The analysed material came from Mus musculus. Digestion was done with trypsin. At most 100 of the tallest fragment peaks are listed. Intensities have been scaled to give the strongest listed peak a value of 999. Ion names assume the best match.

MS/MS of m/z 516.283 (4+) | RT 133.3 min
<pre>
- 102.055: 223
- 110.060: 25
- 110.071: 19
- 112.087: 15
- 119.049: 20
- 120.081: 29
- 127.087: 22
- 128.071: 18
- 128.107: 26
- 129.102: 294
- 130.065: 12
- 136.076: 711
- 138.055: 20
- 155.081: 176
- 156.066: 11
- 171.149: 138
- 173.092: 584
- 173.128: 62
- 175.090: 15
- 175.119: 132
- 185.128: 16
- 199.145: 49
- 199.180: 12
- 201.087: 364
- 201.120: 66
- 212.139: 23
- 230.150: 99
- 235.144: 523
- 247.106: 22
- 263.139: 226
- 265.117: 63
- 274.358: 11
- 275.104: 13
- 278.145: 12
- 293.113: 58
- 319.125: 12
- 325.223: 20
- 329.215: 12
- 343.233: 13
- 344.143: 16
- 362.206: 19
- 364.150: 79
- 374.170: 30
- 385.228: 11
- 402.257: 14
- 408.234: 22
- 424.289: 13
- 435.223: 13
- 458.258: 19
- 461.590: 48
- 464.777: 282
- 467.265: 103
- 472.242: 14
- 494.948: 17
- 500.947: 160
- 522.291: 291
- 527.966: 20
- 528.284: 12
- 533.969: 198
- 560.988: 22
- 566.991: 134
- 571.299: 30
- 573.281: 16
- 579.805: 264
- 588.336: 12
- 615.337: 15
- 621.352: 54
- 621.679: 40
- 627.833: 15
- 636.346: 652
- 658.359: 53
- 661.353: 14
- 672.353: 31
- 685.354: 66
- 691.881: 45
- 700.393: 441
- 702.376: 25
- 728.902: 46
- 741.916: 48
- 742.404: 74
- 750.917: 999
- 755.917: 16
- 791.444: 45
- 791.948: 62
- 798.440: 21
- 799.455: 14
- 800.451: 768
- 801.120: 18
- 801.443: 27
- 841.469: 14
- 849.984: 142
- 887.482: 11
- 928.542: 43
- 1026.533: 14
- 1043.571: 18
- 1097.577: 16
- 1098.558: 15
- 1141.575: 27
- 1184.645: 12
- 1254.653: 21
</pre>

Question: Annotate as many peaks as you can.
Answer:
- 102.055: E immonium
- 112.087: R-NH3 immonium
- 136.076: Y immonium
- 171.149: int. VV-CO
- 173.092: a2
- 175.119: y1
- 199.145: int. VV
- 201.087: b2
- 212.139: int. TK-H2O
- 230.150: int. TK
- 235.144: int. YV-CO
- 263.139: int. YV
- 265.117: int. EY-CO
- 275.104: int. EY-H2O
- 293.113: int. EY
- 325.223: int. TKL-H2O
- 329.215: int. VTK
- 343.233: int. TKL
- 344.143: int. LDD
- 362.206: int. YVV
- 364.150: b3
- 385.228: y3-NH3
- 402.257: y3
- 408.234: y6^2
- 458.258: int. TKLD
- 464.777: y7^2
- 467.265: y11^3
- 472.242: int. KLDD
- 500.947: y12^3
- 522.291: y8^2
- 533.969: y13^3
- 566.991: y14^3
- 579.805: y9^2
- 588.336: y4
- 621.352: y15^3
- 627.833: y10-NH3^2
- 636.346: y10^2
- 672.353: b12-NH3^2
- 685.354: y5-NH3
- 691.881: y11-NH3^2
- 700.393: y11^2
- 702.376: y5
- 741.916: y12-H2O^2
- 742.404: y12-NH3^2
- 750.917: y12^2
- 798.440: y6-NH3
- 800.451: y13^2
- 841.469: y14-NH3^2
- 849.984: y14^2
- 887.482: b8-NH3
- 928.542: y7
- 1043.571: y8
- 1141.575: y9-NH3
- 1254.653: y10-NH3

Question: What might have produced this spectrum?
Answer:
1. AEYVVTKLDDLINWARR, 0.99

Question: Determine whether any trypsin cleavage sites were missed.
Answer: Missed cleavage count: 2; located after K7 and R16.